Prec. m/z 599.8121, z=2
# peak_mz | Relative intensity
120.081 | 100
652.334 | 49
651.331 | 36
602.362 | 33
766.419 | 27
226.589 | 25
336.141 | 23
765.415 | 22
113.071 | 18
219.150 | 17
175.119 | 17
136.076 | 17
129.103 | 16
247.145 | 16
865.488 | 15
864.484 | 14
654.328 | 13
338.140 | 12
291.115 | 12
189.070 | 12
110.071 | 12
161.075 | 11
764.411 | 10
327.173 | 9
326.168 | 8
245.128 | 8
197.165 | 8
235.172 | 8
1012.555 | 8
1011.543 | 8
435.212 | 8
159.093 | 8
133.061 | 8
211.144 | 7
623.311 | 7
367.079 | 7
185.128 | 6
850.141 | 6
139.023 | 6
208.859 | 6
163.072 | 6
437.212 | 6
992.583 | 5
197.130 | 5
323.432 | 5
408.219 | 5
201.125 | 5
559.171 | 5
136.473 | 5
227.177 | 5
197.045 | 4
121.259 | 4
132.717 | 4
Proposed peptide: GMFVIPFMTR
Confidence: high
Alternative assignments: -
PTMs: none | Molecular formula: C56H87N13O12S2 | Source protein: Photosystem II CP47 reaction center protein (psbB, P56777) | Neutral mass: 1197.610 Da | Order taken from the database: G1-M2, P6-T9
Marked peaks: 120.081 = imm. F, 651.331 = y(5), 336.141 = b(3), 175.119 = y(1), 189.070 = b(2), 161.075 = a(2), 764.411 = y(6), 326.168 = y(5)++, 435.212 = b(4)

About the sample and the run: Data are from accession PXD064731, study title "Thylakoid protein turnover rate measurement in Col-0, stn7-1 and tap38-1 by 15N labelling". The sample is from Arabidopsis thaliana. The protease here was trypsin. Fragmentation was carried out by HCD, with Orbitrap Exploris 240 as the instrument.